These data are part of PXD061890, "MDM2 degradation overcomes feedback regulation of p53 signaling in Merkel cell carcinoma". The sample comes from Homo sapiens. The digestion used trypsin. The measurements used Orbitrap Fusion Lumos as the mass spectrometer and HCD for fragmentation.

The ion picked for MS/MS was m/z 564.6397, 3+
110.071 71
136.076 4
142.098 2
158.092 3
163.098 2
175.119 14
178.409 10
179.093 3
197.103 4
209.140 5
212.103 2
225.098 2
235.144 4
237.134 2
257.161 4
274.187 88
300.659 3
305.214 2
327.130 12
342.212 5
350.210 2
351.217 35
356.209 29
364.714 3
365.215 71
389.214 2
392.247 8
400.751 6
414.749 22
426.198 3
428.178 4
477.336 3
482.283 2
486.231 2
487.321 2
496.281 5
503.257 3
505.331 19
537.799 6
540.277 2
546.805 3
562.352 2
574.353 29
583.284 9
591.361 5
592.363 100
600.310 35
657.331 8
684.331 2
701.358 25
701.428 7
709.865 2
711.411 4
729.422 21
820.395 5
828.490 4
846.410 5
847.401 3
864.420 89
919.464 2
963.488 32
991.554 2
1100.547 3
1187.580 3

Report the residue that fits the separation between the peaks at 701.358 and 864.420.
Difference 163.062, in line with tyrosine (Y) (residue mass 163.063).

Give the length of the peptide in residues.
12 residues in total.

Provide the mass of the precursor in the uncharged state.
In daltons, 1690.897, from (m/z − 1.00728) × 3.

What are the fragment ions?
592.363 is b3+ | 864.420 is y7+ | 274.187 is y2+ | 110.071 is immonium H | 365.215 is b4++ | 600.310 is y5+ | 963.488 is y8+ | 574.353 is b3-H2O+ | 356.209 is b4-H2O++ | 701.358 is y6+ | 414.749 is b5++ | 729.422 is b4+ | 505.331 is b2+ | 175.119 is y1+ | 327.130 is int(PND) | 583.284 is y5-NH3+ | 392.247 is b1+ | 701.428 is a4+ | 537.799 is b7-H2O++ | 496.281 is b6++ | 846.410 is y7-H2O+ | 209.140 is int(HV-CO) | 711.411 is b4-H2O+ | 828.490 is b5+ | 136.076 is immonium Y | 428.178 is int(TPND) | 257.161 is y2-NH3+ | 197.103 is int(SH-CO) | 1100.547 is y9+ | 847.401 is y7-NH3+ | 426.198 is int(PNDV) | 477.336 is a2+ | 1187.580 is y10+ | 300.659 is y5++ | 546.805 is b7++ | 503.257 is y4+ | 158.092 is y1-NH3+ | 237.134 is int(HV) | 225.098 is int(SH) | 389.214 is y3+ | 709.865 is b10++ | 991.554 is b6+ | 684.331 is y6-NH3+ | 487.321 is b2-H2O+ | 212.103 is int(PN) | 486.231 is y4-NH3+ | 305.214 is cleaved tag

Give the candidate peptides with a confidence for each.
(+304.21)-SLSHVYTPNDVR
Confidence: 99%

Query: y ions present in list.
y1, y2, y3, y4, y5, y6, y7, y8, y9 and y10.

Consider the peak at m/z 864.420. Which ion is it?
You are looking at y7+ at m/z 864.420, which corresponds to the last 7 residues (YTPNDVR), charge 1+.

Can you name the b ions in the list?
b1, b2, b3, b4, b5, b6, b7 and b10.